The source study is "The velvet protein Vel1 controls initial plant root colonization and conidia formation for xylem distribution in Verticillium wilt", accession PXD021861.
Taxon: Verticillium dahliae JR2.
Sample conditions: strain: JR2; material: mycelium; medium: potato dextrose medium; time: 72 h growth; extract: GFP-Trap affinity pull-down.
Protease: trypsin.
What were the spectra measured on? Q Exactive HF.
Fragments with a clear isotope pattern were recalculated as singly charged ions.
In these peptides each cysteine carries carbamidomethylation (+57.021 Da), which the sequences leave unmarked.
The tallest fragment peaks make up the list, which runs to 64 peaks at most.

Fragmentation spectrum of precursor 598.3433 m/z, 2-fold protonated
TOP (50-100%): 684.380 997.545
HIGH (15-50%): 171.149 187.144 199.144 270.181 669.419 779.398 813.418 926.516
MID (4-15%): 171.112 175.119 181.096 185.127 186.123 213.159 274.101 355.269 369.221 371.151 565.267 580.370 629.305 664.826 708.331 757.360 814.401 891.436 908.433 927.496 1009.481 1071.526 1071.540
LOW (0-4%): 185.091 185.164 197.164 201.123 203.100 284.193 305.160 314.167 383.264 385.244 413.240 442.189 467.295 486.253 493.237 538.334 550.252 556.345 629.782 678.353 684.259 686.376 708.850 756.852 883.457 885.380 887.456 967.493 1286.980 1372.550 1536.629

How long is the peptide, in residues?
The peptide has 11 residues.

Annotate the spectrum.
y(1) = 175.119, y(6) = 684.380, y(7) = 813.418, y(8) = 926.516, y(9) = 997.545, b(2) = 199.144, b(3) = 270.181, b(4) = 383.264, a(2) = 171.149, a(4) = 355.269, int VA = 171.112, int AI = 185.127, int VAIE = 413.240

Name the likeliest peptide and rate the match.
  VVAIEPNAVQR (0.99)